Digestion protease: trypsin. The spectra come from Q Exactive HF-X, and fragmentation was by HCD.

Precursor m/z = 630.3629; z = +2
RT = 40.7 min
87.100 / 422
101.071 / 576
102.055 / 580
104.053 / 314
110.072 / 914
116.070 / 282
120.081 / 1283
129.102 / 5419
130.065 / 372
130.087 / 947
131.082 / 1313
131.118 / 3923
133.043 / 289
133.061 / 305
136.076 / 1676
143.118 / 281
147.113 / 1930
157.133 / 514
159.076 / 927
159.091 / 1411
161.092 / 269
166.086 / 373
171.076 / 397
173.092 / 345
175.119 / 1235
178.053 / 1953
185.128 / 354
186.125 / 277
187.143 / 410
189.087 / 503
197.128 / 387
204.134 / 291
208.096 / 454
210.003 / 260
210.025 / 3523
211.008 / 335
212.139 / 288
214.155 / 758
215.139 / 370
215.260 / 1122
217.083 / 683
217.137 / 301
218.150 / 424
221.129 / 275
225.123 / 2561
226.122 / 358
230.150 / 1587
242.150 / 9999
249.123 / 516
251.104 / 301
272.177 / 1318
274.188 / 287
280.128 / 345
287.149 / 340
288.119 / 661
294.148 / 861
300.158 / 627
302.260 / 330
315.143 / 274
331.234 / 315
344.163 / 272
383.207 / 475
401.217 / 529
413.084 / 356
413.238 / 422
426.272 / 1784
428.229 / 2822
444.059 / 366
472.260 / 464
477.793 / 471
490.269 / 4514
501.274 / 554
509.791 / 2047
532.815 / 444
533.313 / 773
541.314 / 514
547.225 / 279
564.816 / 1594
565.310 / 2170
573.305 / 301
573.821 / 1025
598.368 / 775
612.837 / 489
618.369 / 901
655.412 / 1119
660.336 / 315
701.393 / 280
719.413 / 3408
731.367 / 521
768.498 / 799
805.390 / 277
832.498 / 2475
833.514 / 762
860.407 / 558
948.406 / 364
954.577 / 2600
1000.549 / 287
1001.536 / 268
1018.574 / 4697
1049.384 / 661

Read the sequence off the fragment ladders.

Precursor record: m/z 630.3629 | charge 2+ | neutral mass 1258.711 Da.

The y-ion series, read from the C-terminus, with a start of 19.018 (water plus a proton):
y1 147.113: +128.095 = K
y2 294.148: +147.035 = M(+15.99)
y4 490.269: +196.121 = a mass that would fit P + V
y5 618.369: +128.100 = K
y6 719.413: +101.044 = T
y7 832.498: +113.085 = L/I
y8 1018.574: +186.076 = W
MH+ minus the last y ion: 241.14 = a mass that would fit L/I + Q

Beginning at a proton (1.007), read the b ions from the N-terminus:
b2 242.150: +241.143 = a mass that would fit L/I + Q
b3 428.229: +186.079 = W
b4 541.314: +113.085 = L/I

The steps fix [gap 241.143]WLTK[gap 196.121]M(ox)K, where a mass stands for residues that they leave open. Read L as L or I.

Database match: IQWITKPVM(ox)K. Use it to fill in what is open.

241.143 Da is IQ, whose residues add up to 241.143.
196.121 Da is PV, whose residues add up to 196.121.
Whole peptide: calculated 1258.711 Da, measured 1258.711.

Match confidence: 99%
Peak labels: 101.07 [immonium Q], 104.05 [immonium M], 129.10 [y1-H2O], 130.09 [y1-NH3], 147.11 [y1], 159.09 [immonium W], 187.14 [int(IT-CO)], 197.13 [int(PV)], 214.16 [a2], 215.14 [int(IT)], 225.12 [b2-NH3], 230.15 [y2-CH4SO], 242.15 [b2], 287.15 [int(QW-CO)], 294.15 [y2], 315.14 [int(QW)], 344.16 [int(PVM(ox))], 383.21 [int(WIT-H2O)], 401.22 [int(WIT)], 426.27 [y4-CH4SO], 428.23 [b3], 472.26 [y4-H2O], 477.79 [y8-CH4SO++], 490.27 [y4], 501.27 [y8-NH3++], 509.79 [y8++], 541.31 [b4], 564.82 [y9-H2O++], 565.31 [y9-NH3++], 573.82 [y9++], 618.37 [y5], 655.41 [y6-CH4SO], 719.41 [y6], 768.50 [y7-CH4SO], 832.50 [y7], 954.58 [y8-CH4SO], 1018.57 [y8]